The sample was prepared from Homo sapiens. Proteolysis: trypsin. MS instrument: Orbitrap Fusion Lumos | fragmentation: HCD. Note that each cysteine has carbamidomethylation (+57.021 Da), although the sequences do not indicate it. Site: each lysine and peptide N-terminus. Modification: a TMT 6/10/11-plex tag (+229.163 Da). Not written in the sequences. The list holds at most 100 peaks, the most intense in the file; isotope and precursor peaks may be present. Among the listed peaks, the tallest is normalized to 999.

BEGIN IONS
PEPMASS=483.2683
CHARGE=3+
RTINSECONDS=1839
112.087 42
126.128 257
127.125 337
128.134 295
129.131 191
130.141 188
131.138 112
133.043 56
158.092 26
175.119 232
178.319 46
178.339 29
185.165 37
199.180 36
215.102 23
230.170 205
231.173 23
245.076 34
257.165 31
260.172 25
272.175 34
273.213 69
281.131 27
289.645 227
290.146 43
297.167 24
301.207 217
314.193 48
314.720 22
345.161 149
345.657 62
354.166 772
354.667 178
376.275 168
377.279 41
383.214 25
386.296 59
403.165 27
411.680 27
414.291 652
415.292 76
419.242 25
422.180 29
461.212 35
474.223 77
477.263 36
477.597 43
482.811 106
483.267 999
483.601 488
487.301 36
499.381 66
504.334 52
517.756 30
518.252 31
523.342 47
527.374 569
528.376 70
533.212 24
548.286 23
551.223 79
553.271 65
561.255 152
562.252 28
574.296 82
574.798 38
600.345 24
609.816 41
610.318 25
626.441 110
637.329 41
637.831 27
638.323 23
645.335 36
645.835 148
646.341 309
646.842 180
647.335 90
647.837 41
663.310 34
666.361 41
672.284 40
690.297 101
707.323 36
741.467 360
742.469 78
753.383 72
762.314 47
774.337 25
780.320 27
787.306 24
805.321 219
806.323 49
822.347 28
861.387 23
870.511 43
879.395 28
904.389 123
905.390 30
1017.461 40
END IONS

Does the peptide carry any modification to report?
No, there is none to report.

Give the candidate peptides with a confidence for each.
ALIVDESCRR (confident)

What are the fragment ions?
p(3+) at 483.267, y5(2+) at 354.166, b2 at 414.291, b3 at 527.374, p(3+)+i at 483.601, b5 at 741.467, reporter ion at 127.125, reporter ion at 128.134, reporter ion at 126.128, y1 at 175.119, y4(2+) at 289.645, y6-17 at 805.321, b1 at 301.207, whole tag at 230.170, reporter ion at 129.131, reporter ion at 130.141, y5(2+)+i at 354.667, y4-17 at 561.255, y5-18(2+) at 345.161, y7-17 at 904.389, reporter ion at 131.138, b4 at 626.441, y5-17 at 690.297, y9(2+) at 574.296, b5+i at 742.469, y3-17 at 474.223, b2+i at 415.292, b3+i at 528.376, a1 at 273.213, a3 at 499.381, y5-17(2+) at 345.657, a2 at 386.296, immonium C(cam) at 133.043, y6-17+i at 806.323, y2-17 at 314.193, p-17(3+) at 477.597, y4(2+)+i at 290.146, b6 at 870.511, immonium R-17 at 112.087, y9(2+)+i at 574.798, p-18(3+) at 477.263, y5 at 707.323, y7(2+) at 461.212, int(DE) at 245.076, y7-17+i at 905.390, y8(2+) at 517.756, y6 at 822.347, y4-17+i at 562.252, y4-17(2+) at 281.131, y6(2+) at 411.680, y6-17(2+) at 403.165, y1-17 at 158.092, int(ESCR) at 533.212, whole tag+i at 231.173, int(VD) at 215.102

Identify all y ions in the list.
y1, y4, y5, y6, y7, y8 and y9.

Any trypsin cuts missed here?
1, located after R9.